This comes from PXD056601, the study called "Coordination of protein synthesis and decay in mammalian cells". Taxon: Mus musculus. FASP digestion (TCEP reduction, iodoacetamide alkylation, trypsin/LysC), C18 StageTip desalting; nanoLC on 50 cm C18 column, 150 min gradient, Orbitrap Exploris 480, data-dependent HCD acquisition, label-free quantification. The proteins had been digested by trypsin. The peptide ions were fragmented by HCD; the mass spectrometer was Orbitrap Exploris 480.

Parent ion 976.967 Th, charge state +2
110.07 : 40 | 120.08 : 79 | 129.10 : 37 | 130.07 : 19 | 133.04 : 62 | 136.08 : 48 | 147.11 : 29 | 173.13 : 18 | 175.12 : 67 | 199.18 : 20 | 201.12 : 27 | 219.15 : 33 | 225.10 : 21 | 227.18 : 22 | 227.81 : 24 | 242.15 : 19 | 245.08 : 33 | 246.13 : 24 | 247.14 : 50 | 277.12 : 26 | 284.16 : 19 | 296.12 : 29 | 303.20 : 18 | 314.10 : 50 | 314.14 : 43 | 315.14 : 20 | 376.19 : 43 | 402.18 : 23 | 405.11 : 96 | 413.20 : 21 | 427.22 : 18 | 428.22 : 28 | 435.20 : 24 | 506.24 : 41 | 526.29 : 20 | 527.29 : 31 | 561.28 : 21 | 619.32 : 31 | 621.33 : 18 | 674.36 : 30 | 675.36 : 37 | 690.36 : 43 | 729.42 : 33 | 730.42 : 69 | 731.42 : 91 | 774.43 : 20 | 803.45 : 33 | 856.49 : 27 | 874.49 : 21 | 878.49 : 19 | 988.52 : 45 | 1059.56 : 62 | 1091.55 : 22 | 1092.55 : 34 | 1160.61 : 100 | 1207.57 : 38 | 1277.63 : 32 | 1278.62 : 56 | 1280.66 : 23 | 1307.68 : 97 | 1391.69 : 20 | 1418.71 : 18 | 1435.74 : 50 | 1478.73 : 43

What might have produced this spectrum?
1) DEC[Carbamidomethyl]LQFTANALALAMER (confidence 99%)

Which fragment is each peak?
immonium F (120.08) | immonium C(cam) (133.04) | y1 (175.12) | b2 (245.08) | int C[Carbamidomethyl]LQ (402.18) | b3 (405.11) | y3 (435.20) | y4 (506.24) | y5 (619.32) | y6 (690.36) | y7 (803.45) | y8 (874.49) | y9 (988.52) | y10 (1059.56) | y11 (1160.61) | y12 (1307.68) | y13-NH3 (1418.71) | y13 (1435.74)